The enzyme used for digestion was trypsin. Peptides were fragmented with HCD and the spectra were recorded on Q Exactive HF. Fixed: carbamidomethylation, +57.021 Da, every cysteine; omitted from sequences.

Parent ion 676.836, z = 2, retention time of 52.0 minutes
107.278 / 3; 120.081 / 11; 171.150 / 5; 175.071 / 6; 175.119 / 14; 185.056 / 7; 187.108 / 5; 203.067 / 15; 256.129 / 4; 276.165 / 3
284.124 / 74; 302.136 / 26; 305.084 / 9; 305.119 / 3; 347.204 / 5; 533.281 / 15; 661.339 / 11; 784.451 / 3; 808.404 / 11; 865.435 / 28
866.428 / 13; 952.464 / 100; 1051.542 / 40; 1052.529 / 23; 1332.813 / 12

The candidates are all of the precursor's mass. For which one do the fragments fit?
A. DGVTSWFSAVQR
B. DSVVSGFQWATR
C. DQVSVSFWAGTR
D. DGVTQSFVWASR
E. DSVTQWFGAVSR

DSVVSGFQWATR (B). The b and y ions that match come to 1 for A, 11 for B, 2 for C, 1 for D and 4 for E.

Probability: 99%
Labelled peaks: imm F at 120.081; a2 at 175.071; y1 at 175.119; b2-18 at 185.056; internal SV at 187.108; b2 at 203.067; y2 at 276.165; b3-18 at 284.124; b3 at 302.136; y3 at 347.204; y4 at 533.281; y5 at 661.339; y6 at 808.404; y7 at 865.435; y8 at 952.464; y9 at 1051.542